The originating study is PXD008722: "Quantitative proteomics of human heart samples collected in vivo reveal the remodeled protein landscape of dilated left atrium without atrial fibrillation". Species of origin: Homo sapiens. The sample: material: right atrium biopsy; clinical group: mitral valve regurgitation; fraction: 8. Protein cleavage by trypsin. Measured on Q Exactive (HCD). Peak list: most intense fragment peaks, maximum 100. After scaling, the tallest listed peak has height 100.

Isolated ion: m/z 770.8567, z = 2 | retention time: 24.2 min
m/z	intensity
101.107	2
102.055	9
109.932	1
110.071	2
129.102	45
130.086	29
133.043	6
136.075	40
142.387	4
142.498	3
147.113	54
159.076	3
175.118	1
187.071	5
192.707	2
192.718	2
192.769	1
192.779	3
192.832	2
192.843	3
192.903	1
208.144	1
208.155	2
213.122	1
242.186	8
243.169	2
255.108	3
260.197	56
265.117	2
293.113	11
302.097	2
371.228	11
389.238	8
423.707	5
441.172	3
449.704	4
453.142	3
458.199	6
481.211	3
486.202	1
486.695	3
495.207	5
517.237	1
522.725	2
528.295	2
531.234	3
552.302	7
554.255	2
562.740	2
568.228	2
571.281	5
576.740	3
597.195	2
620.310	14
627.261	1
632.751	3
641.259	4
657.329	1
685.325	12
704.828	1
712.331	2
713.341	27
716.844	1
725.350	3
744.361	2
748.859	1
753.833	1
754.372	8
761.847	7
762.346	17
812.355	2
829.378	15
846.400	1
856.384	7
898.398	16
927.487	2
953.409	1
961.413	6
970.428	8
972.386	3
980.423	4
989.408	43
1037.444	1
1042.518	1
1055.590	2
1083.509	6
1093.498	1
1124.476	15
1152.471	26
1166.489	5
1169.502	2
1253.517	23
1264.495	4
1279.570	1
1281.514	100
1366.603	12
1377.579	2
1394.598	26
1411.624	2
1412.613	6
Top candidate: DADRLNSGC(+57.02)YELK 0.99
Molecular formula: C63H101N19O24S
Precursor mass error: +0.1 ppm
Matched intensity: 86%
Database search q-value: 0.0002
From protein: Titin (TTN, Q8WZ42)
Residues whose order the peaks leave open: S7-G8
Matched peaks: 1281.514 b11, 260.197 y2, 147.113 y1, 129.102 y1-18, 989.408 b9, 136.075 imm(Y), 130.086 y1-17, 713.341 y12(2+), 1394.598 b12, 1152.471 b10, 1253.517 a11, 762.346 parent-17(2+), 1124.476 a10, 829.378 b8, 620.310 y10(2+), 1366.603 a12, 685.325 b6, 371.228 y3-18, 293.113 int YE, 102.055 imm(E), 242.186 y2-18, 970.428 y8, 389.238 y3, 761.847 parent-18(2+), 552.302 y4, 856.384 y7, 961.413 a9, 1083.509 y9, 458.199 b4, 133.043 imm(C(cam)), 571.281 b5, 187.071 b2, 495.207 b9(2+), 641.259 b11(2+), 1264.495 b11-17, 972.386 b9-17, 576.740 b10(2+), 632.751 b11-17(2+), 453.142 int C(+57.02)YE, 486.695 b9-17(2+), 441.172 b4-17, 159.076 a2, 265.117 int YE-28, 568.228 b10-17(2+), 1377.579 b12-17, 101.107 imm(K), 712.331 y5, 554.255 b5-17, 302.097 b3, 243.169 y2-17, 812.355 b8-17, 486.202 b9-18(2+), 704.828 y12-17(2+), 657.329 a6, 953.409 y8-17